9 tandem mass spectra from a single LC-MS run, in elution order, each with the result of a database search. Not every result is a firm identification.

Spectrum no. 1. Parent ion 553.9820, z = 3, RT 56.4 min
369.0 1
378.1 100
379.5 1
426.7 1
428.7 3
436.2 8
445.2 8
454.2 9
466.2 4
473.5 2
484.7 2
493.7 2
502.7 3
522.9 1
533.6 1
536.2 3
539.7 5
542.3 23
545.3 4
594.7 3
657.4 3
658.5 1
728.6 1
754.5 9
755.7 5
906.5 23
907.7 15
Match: SK(tmt)SDASTPPSPK(tmt)
How sure: 80%
Peak labels:
369.0 1 ?
378.1 100 y5^2+
379.5 1 ?
426.7 1 ?
428.7 3 ?
436.2 8 ?
445.2 8 ?
454.2 9 b7^2+
466.2 4 ?
473.5 2 y2
484.7 2 ?
493.7 2 ?
502.7 3 b8^2+
522.9 1 ?
533.6 1 ?
536.2 3 ?
539.7 5 ?
542.3 23 ?
545.3 4 ?
594.7 3 ?
657.4 3 y4
658.5 1 y4 isotope
728.6 1 ?
754.5 9 y5
755.7 5 ?
906.5 23 b7
907.7 15 ?

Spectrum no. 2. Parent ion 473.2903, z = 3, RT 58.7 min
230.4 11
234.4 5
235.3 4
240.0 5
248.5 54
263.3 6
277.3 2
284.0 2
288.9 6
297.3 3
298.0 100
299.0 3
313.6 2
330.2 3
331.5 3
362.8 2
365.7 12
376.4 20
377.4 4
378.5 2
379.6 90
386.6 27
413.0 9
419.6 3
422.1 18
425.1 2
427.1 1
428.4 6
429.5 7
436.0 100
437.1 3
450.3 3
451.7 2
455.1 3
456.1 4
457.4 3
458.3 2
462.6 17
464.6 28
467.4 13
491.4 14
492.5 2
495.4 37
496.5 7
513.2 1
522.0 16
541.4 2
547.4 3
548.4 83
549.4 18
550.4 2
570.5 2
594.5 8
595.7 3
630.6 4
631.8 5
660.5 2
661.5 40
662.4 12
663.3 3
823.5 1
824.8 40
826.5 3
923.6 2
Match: K(tmt)HVYLGDK(tmt)
How sure: 70%
Could also be: (tmt)-KHVYLGDK(tmt), probability 20%
These differ only in where the modification sits.
From protein: Integrin alpha-5 (Itga5, P11688)
Position in protein: 667-674
Organism: Mus musculus
Peak labels under the best match:
230.4 11 ?
234.4 5 ?
235.3 4 ?
240.0 5 ?
248.5 54 b2^2+
263.3 6 ?
277.3 2 ?
284.0 2 ?
288.9 6 ?
297.3 3 ?
298.0 100 b3^2+
299.0 3 ?
313.6 2 ?
330.2 3 ?
331.5 3 y4^2+
362.8 2 ?
365.7 12 ?
376.4 20 y1
377.4 4 y1 isotope
378.5 2 ?
379.6 90 b4^2+
386.6 27 ?
413.0 9 y5^2+
419.6 3 ?
422.1 18 ?
425.1 2 ?
427.1 1 ?
428.4 6 ?
429.5 7 ?
436.0 100 b5^2+
437.1 3 ?
450.3 3 ?
451.7 2 ?
455.1 3 ?
456.1 4 ?
457.4 3 ?
458.3 2 ?
462.6 17 y6^2+
464.6 28 b6^2+
467.4 13 ?
491.4 14 y2
492.5 2 y2 isotope
495.4 37 b2
496.5 7 b2 isotope
513.2 1 ?
522.0 16 b7^2+ or y7-H2O^2+
541.4 2 ?
547.4 3 ?
548.4 83 y3
549.4 18 y3 isotope
550.4 2 ?
570.5 2 ?
594.5 8 b3
595.7 3 b3 isotope
630.6 4 ?
631.8 5 ?
660.5 2 ?
661.5 40 y4
662.4 12 y4 isotope
663.3 3 ?
823.5 1 ?
824.8 40 y5
826.5 3 ?
923.6 2 ?

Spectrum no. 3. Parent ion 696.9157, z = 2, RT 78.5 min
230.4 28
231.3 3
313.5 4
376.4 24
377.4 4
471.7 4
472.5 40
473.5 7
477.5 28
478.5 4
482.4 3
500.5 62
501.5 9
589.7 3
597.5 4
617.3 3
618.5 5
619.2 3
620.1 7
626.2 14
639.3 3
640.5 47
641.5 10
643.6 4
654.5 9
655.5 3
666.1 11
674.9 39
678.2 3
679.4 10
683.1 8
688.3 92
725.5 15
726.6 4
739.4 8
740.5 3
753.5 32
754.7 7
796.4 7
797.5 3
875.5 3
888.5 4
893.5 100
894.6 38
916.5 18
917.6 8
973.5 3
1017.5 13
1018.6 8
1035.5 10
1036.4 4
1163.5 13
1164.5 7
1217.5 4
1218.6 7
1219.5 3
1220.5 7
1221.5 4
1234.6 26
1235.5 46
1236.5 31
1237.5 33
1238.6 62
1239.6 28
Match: K(tmt)AAPGAEYK(tmt)
How sure: 85%
Mods: a TMT 6/10/11-plex tag on K1 and a TMT 6/10/11-plex tag on K9
Molecular formula: C58[13C]8H107N13[15N]2O17
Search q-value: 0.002
From protein: RRP12-like protein (Rrp12, Q6P5B0)
Position in protein: 1223-1231
Organism: Mus musculus
Peak labels:
230.4 28 ?
231.3 3 ?
313.5 4 ?
376.4 24 y1
377.4 4 y1 isotope
471.7 4 ?
472.5 40 a3
473.5 7 ?
477.5 28 ?
478.5 4 ?
482.4 3 b3-H2O
500.5 62 b3
501.5 9 b3 isotope
589.7 3 ?
597.5 4 b4
617.3 3 ?
618.5 5 ?
619.2 3 ?
620.1 7 ?
626.2 14 ?
639.3 3 ?
640.5 47 ?
641.5 10 ?
643.6 4 ?
654.5 9 b5
655.5 3 b5 isotope
666.1 11 ?
674.9 39 ?
678.2 3 ?
679.4 10 ?
683.1 8 ?
688.3 92 parent-H2O^2+
725.5 15 b6
726.6 4 b6 isotope
739.4 8 y4
740.5 3 y4 isotope
753.5 32 ?
754.7 7 ?
796.4 7 y5
797.5 3 y5 isotope
875.5 3 y6-H2O
888.5 4 ?
893.5 100 y6
894.6 38 y6 isotope
916.5 18 ?
917.6 8 ?
973.5 3 ?
1017.5 13 b8
1018.6 8 b8 isotope
1035.5 10 y8
1036.4 4 y8 isotope
1163.5 13 ?
1164.5 7 ?
1217.5 4 ?
1218.6 7 ?
1219.5 3 ?
1220.5 7 ?
1221.5 4 ?
1234.6 26 ?
1235.5 46 ?
1236.5 31 ?
1237.5 33 ?
1238.6 62 ?
1239.6 28 ?

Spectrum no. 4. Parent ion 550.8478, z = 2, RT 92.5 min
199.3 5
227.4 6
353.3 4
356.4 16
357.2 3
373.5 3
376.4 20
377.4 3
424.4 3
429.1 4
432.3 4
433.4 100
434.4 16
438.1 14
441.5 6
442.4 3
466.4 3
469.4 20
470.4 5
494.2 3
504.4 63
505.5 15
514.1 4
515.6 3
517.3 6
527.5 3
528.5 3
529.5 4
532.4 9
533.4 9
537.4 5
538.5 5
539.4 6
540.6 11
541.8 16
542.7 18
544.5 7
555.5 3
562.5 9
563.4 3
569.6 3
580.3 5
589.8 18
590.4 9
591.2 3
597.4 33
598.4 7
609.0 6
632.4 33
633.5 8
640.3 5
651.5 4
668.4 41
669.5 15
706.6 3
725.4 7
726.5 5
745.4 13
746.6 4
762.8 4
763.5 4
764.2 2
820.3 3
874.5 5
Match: LLELQAGK(tmt)
How sure: 99%
Mods: a TMT 6/10/11-plex tag on K8
Molecular formula: C47[13C]4H90N11[15N]O14
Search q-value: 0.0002
From protein: Glucosidase 2 subunit beta (Prkcsh, O08795)
Position in protein: 159-166
Organism: Mus musculus
Peak labels:
199.3 5 a2
227.4 6 b2
353.3 4 ?
356.4 16 b3
357.2 3 b3 isotope
373.5 3 ?
376.4 20 y1
377.4 3 y1 isotope
424.4 3 ?
429.1 4 ?
432.3 4 ?
433.4 100 y2
434.4 16 y2 isotope
438.1 14 y6^2+
441.5 6 ?
442.4 3 ?
466.4 3 ?
469.4 20 b4
470.4 5 b4 isotope
494.2 3 ?
504.4 63 y3
505.5 15 y3 isotope
514.1 4 ?
515.6 3 ?
517.3 6 ?
527.5 3 ?
528.5 3 ?
529.5 4 ?
532.4 9 ?
533.4 9 ?
537.4 5 ?
538.5 5 ?
539.4 6 ?
540.6 11 ?
541.8 16 parent-H2O^2+
542.7 18 ?
544.5 7 ?
555.5 3 ?
562.5 9 ?
563.4 3 ?
569.6 3 ?
580.3 5 b5-NH3
589.8 18 ?
590.4 9 ?
591.2 3 ?
597.4 33 b5
598.4 7 b5 isotope
609.0 6 ?
632.4 33 y4
633.5 8 y4 isotope
640.3 5 ?
651.5 4 ?
668.4 41 b6
669.5 15 b6 isotope
706.6 3 ?
725.4 7 b7
726.5 5 ?
745.4 13 y5
746.6 4 y5 isotope
762.8 4 ?
763.5 4 ?
764.2 2 ?
820.3 3 ?
874.5 5 y6

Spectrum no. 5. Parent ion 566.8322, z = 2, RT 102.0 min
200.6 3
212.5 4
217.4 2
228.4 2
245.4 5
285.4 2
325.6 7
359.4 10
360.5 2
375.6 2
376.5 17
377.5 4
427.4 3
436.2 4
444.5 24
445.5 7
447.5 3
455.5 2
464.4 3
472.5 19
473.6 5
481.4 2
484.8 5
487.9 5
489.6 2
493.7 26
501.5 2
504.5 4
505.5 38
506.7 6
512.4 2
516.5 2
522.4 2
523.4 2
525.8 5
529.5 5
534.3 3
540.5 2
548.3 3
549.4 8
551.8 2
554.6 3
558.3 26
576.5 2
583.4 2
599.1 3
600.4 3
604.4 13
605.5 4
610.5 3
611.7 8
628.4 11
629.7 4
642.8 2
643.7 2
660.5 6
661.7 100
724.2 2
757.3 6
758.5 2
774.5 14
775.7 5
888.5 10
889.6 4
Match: FPNIGVEK(tmt)
How sure: 99%
Mods: a TMT 6/10/11-plex tag on K8
Molecular formula: C50[13C]4H86N11[15N]O14
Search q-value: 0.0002
From protein: Disintegrin and metalloproteinase domain-containing protein 10 (Adam10, O35598)
Position in protein: 293-300
Organism: Mus musculus
Peak labels:
200.6 3 ?
212.5 4 ?
217.4 2 a2
228.4 2 ?
245.4 5 b2
285.4 2 ?
325.6 7 ?
359.4 10 b3
360.5 2 b3 isotope
375.6 2 ?
376.5 17 y1
377.5 4 y1 isotope
427.4 3 ?
436.2 4 ?
444.5 24 ?
445.5 7 ?
447.5 3 ?
455.5 2 b4-NH3
464.4 3 ?
472.5 19 b4
473.6 5 b4 isotope
481.4 2 ?
484.8 5 ?
487.9 5 ?
489.6 2 ?
493.7 26 y7^2+
501.5 2 ?
504.5 4 ?
505.5 38 y2
506.7 6 y2 isotope
512.4 2 b5-NH3
516.5 2 ?
522.4 2 ?
523.4 2 ?
525.8 5 ?
529.5 5 b5
534.3 3 ?
540.5 2 ?
548.3 3 ?
549.4 8 ?
551.8 2 ?
554.6 3 ?
558.3 26 parent-H2O^2+
576.5 2 ?
583.4 2 ?
599.1 3 ?
600.4 3 ?
604.4 13 y3
605.5 4 y3 isotope
610.5 3 b6-H2O
611.7 8 b6-NH3
628.4 11 b6
629.7 4 ?
642.8 2 ?
643.7 2 ?
660.5 6 ?
661.7 100 y4
724.2 2 ?
757.3 6 ?
758.5 2 ?
774.5 14 y5
775.7 5 y5 isotope
888.5 10 y6
889.6 4 y6 isotope

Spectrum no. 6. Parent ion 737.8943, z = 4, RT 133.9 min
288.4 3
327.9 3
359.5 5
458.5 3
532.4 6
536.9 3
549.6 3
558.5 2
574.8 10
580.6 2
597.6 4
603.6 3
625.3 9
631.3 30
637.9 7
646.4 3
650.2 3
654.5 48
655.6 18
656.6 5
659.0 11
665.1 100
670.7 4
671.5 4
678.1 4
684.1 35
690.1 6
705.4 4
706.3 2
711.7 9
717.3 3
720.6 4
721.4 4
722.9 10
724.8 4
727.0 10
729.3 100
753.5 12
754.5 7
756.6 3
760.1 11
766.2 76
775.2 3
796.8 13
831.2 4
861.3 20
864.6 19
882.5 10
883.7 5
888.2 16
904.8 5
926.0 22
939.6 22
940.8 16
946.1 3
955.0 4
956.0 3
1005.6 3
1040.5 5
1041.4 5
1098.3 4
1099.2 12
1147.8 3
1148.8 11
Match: K(tmt)TFSHELSDFGLESTTGEVPVVAIR
How sure: 80%
Could also be: (tmt)-KTFSHELSDFGLESTTGEVPVVAIR, probability 15%
These differ only in where the modification sits.
From protein: Protein disulfide-isomerase A3 (Pdia3, P27773)
Position in protein: 305-329
Organism: Mus musculus
Peak labels under the best match:
288.4 3 ?
327.9 3 ?
359.5 5 ?
458.5 3 y4
532.4 6 ?
536.9 3 ?
549.6 3 ?
558.5 2 ?
574.8 10 ?
580.6 2 ?
597.6 4 ?
603.6 3 ?
625.3 9 ?
631.3 30 ?
637.9 7 b9^2+
646.4 3 ?
650.2 3 ?
654.5 48 y6
655.6 18 y6 isotope
656.6 5 ?
659.0 11 ?
665.1 100 ?
670.7 4 ?
671.5 4 ?
678.1 4 ?
684.1 35 ?
690.1 6 ?
705.4 4 ?
706.3 2 ?
711.7 9 b10^2+
717.3 3 ?
720.6 4 ?
721.4 4 ?
722.9 10 ?
724.8 4 ?
727.0 10 y14-H2O^2+ or b18-H2O^3+
729.3 100 ?
753.5 12 y7
754.5 7 y7 isotope
756.6 3 ?
760.1 11 ?
766.2 76 b19^3+
775.2 3 ?
796.8 13 b12^2+
831.2 4 ?
861.3 20 b13^2+
864.6 19 y8-H2O or y24^3+
882.5 10 y8
883.7 5 y8 isotope
888.2 16 b23^3+
904.8 5 ?
926.0 22 ?
939.6 22 y9
940.8 16 ?
946.1 3 ?
955.0 4 b15^2+
956.0 3 ?
1005.6 3 b16^2+
1040.5 5 y10
1041.4 5 ?
1098.3 4 ?
1099.2 12 ?
1147.8 3 ?
1148.8 11 ?

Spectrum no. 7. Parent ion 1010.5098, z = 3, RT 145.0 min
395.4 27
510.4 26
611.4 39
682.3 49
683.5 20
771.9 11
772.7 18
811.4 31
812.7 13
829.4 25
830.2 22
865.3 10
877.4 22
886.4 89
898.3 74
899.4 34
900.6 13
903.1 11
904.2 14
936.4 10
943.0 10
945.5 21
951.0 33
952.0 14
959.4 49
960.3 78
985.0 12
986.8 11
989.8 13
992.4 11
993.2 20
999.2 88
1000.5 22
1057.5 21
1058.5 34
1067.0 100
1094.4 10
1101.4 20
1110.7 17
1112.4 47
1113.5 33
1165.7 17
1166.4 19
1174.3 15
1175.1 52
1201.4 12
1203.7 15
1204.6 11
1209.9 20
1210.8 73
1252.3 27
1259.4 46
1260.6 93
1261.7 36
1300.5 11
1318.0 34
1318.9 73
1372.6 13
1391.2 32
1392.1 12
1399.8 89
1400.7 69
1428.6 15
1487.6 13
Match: K(tmt)LSEEEILENQDLFLTSEATDYGR
How sure: 90%
Could also be: (tmt)-KLSEEEILENQDLFLTSEATDYGR, probability 5%
These differ only in where the modification sits.
Mods: a TMT 6/10/11-plex tag on K1
Molecular formula: C129[13C]4H210N31[15N]O48
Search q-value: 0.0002
From protein: Reticulocalbin-2 (Rcn2, Q8BP92)
Position in protein: 285-308
Organism: Mus musculus
Peak labels under the best match:
395.4 27 y3
510.4 26 y4
611.4 39 y5
682.3 49 y6
683.5 20 y6 isotope
771.9 11 b11^2+
772.7 18 ?
811.4 31 y7
812.7 13 ?
829.4 25 b12^2+
830.2 22 ?
865.3 10 y15^2+
877.4 22 ?
886.4 89 b13^2+
898.3 74 y8
899.4 34 y8 isotope
900.6 13 ?
903.1 11 ?
904.2 14 ?
936.4 10 ?
943.0 10 ?
945.5 21 b6
951.0 33 ?
952.0 14 ?
959.4 49 b14^2+
960.3 78 ?
985.0 12 ?
986.8 11 y17^2+
989.8 13 ?
992.4 11 ?
993.2 20 ?
999.2 88 y9
1000.5 22 ?
1057.5 21 b16-H2O^2+
1058.5 34 b7
1067.0 100 b16^2+
1094.4 10 ?
1101.4 20 ?
1110.7 17 ?
1112.4 47 y10
1113.5 33 y10 isotope
1165.7 17 b18-H2O^2+
1166.4 19 ?
1174.3 15 ?
1175.1 52 ?
1201.4 12 ?
1203.7 15 ?
1204.6 11 ?
1209.9 20 b19^2+
1210.8 73 ?
1252.3 27 ?
1259.4 46 y11
1260.6 93 b20^2+
1261.7 36 ?
1300.5 11 b9
1318.0 34 b21^2+
1318.9 73 ?
1372.6 13 y12
1391.2 32 ?
1392.1 12 ?
1399.8 89 b22^2+
1400.7 69 ?
1428.6 15 b23^2+
1487.6 13 y13

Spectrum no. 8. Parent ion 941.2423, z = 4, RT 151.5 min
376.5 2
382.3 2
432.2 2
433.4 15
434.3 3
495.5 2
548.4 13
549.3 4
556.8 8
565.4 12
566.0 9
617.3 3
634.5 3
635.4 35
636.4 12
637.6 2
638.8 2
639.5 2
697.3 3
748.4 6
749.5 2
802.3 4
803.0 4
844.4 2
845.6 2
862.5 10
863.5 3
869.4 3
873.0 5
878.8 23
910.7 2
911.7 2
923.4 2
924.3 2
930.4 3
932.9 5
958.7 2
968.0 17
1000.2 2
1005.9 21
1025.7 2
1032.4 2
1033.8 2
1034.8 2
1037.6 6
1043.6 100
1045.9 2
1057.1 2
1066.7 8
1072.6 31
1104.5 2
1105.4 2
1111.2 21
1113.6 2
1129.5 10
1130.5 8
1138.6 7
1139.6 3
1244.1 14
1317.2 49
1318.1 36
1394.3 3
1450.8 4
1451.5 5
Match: SPVFLYEDHTGK(tmt)PGPEEYPLFPGINLSDGK(tmt)
How sure: 90%
Mods: a TMT 6/10/11-plex tag on K12 and a TMT 6/10/11-plex tag on K30
Molecular formula: C169[13C]8H263N37[15N]2O51
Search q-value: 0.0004
From protein: Collagen alpha-1(V) chain (Col5a1, O88207)
Position in protein: 135-164
Organism: Mus musculus
Peak labels:
376.5 2 ?
382.3 2 ?
432.2 2 ?
433.4 15 y2
434.3 3 y2 isotope
495.5 2 ?
548.4 13 y3
549.3 4 y3 isotope
556.8 8 ?
565.4 12 y9^2+
566.0 9 ?
617.3 3 y4-H2O
634.5 3 ?
635.4 35 y4
636.4 12 y4 isotope
637.6 2 ?
638.8 2 y10^2+
639.5 2 ?
697.3 3 ?
748.4 6 y5
749.5 2 y5 isotope
802.3 4 ?
803.0 4 ?
844.4 2 y6-H2O
845.6 2 ?
862.5 10 y6
863.5 3 y6 isotope
869.4 3 ?
873.0 5 ?
878.8 23 b21^3+
910.7 2 ?
911.7 2 ?
923.4 2 ?
924.3 2 ?
930.4 3 ?
932.9 5 ?
958.7 2 ?
968.0 17 ?
1000.2 2 ?
1005.9 21 b25^3+
1025.7 2 ?
1032.4 2 ?
1033.8 2 ?
1034.8 2 ?
1037.6 6 ?
1043.6 100 b26^3+
1045.9 2 ?
1057.1 2 ?
1066.7 8 ?
1072.6 31 b27^3+
1104.5 2 ?
1105.4 2 ?
1111.2 21 ?
1113.6 2 ?
1129.5 10 y9 or b18-H2O^2+
1130.5 8 ?
1138.6 7 b18^2+
1139.6 3 ?
1244.1 14 b20^2+
1317.2 49 b21^2+
1318.1 36 ?
1394.3 3 b23^2+
1450.8 4 b24^2+
1451.5 5 ?

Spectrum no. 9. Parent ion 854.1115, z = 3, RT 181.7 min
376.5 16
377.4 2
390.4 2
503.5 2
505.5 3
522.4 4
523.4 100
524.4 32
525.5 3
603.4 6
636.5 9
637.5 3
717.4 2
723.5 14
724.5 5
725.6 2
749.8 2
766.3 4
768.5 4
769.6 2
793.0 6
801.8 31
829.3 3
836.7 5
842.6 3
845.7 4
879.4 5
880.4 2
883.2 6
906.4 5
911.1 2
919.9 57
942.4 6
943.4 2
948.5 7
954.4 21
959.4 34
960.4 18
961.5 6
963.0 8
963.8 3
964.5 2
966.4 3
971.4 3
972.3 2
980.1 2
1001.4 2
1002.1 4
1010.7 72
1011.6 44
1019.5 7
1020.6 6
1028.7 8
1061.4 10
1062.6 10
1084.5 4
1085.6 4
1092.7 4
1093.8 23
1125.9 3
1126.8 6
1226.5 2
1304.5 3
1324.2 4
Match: QM(ox)DLVNEIPFTYEQLSIFK(tmt)
How sure: 99%
Mods: oxidation on M2 and a TMT 6/10/11-plex tag on K19
Molecular formula: C115[13C]4H183N24[15N]O35S
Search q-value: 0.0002
From protein: Mesothelin (Msln, Q61468)
Position in protein: 337-355
Organism: Mus musculus
Peak labels:
376.5 16 y1
377.4 2 y1 isotope
390.4 2 ?
503.5 2 ?
505.5 3 ?
522.4 4 ?
523.4 100 y2
524.4 32 y2 isotope
525.5 3 ?
603.4 6 b5
636.5 9 y3
637.5 3 y3 isotope
717.4 2 b6
723.5 14 y4
724.5 5 y4 isotope
725.6 2 ?
749.8 2 ?
766.3 4 ?
768.5 4 ?
769.6 2 ?
793.0 6 ?
801.8 31 y11^2+
829.3 3 ?
836.7 5 y5
842.6 3 ?
845.7 4 ?
879.4 5 ?
880.4 2 ?
883.2 6 ?
906.4 5 ?
911.1 2 ?
919.9 57 b15^2+
942.4 6 ?
943.4 2 ?
948.5 7 ?
954.4 21 ?
959.4 34 b8
960.4 18 b8 isotope
961.5 6 ?
963.0 8 b16^2+
963.8 3 ?
964.5 2 ?
966.4 3 ?
971.4 3 ?
972.3 2 ?
980.1 2 ?
1001.4 2 ?
1002.1 4 ?
1010.7 72 b17-H2O^2+
1011.6 44 ?
1019.5 7 b17^2+
1020.6 6 ?
1028.7 8 ?
1061.4 10 ?
1062.6 10 ?
1084.5 4 ?
1085.6 4 y16^2+
1092.7 4 ?
1093.8 23 y7
1125.9 3 ?
1126.8 6 ?
1226.5 2 ?
1304.5 3 ?
1324.2 4 ?

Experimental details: Organism(s): Mus musculus. Conditions of this sample: strain: C2C12; material: myoblast cells; treatment: APEX-galectin-1 proximity labeling; extract: streptavidin enrichment of biotinylated proteins. Proteolysis was carried out with trypsin. Acquisition details: instrument Orbitrap Fusion, fragmentation CID. Fragments were measured at unit resolution, so match them within 0.5 m/z.